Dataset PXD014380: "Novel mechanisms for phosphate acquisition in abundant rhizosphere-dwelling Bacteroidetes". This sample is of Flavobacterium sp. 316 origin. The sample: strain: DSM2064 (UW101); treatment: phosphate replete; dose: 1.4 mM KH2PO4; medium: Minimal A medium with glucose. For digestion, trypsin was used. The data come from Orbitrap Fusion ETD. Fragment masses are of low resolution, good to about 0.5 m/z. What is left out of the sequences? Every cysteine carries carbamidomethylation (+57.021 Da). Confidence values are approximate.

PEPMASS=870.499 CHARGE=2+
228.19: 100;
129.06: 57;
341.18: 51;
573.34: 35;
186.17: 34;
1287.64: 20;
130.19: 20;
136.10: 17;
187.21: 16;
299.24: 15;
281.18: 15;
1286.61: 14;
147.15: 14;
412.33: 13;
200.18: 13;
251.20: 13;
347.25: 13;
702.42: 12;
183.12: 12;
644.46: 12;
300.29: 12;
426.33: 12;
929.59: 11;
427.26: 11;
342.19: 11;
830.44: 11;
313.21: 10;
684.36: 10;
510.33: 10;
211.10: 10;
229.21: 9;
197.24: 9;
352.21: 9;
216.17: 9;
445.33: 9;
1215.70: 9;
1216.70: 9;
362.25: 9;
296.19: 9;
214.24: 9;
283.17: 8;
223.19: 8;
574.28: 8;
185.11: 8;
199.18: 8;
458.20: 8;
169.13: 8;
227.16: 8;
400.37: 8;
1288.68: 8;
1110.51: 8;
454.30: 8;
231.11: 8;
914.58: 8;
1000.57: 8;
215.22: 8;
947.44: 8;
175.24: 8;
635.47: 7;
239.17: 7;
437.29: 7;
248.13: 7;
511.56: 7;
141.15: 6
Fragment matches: {"147.15": "y1 +K", "347.25": "y3 +SL", "573.34": "y5 +PE", "702.42": "y6 +E", "830.44": "y7 +K", "929.59": "y8 +V", "1000.57": "y9 +A", "1215.70": "y11 +NT", "1286.61": "y12 +A", "228.19": "b2 +IN", "341.18": "b3 +I", "454.30": "b4 +I", "129.06": "y1-18", "458.20": "y4-18", "684.36": "y6-18", "211.10": "b2-17", "437.29": "b4-17", "200.18": "a2", "313.21": "a3", "426.33": "a4", "574.28": "y5 13C"}
Proposed peptide: INIIANTAVKEPESLK
Reliability: 0.99
Close rivals: none found
Chemical formula: C77H134N20O25; Matched intensity: 48%; Cleavages seen: 11 of 15